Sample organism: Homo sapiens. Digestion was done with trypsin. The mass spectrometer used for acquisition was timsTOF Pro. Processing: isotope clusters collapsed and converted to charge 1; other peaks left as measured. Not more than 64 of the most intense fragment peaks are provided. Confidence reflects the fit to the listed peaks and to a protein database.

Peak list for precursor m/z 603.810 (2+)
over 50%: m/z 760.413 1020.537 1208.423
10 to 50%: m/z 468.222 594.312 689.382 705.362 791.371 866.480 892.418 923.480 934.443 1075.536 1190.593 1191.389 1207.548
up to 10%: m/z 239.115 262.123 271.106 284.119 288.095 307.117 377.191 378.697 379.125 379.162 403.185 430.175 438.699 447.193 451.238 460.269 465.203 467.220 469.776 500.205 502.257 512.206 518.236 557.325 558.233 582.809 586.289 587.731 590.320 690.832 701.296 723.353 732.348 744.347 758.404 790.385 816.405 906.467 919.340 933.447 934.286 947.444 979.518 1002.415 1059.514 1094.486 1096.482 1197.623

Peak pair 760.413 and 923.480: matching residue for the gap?
The spacing comes out at 163.067. That corresponds to tyrosine (Y), residue mass 163.063.

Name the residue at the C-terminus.
Lysine (K)

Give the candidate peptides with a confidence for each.
WPYAGTAEAIK - confident

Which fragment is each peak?
y4 = 460.269, y7 = 689.382, y8 = 760.413, y9 = 923.480, y10 = 1020.537, b4 = 518.236, b9 = 947.444, y9-17 = 906.467, y10-17^2 = 502.257

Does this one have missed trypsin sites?
None were missed.

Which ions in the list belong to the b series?
b4 and b9.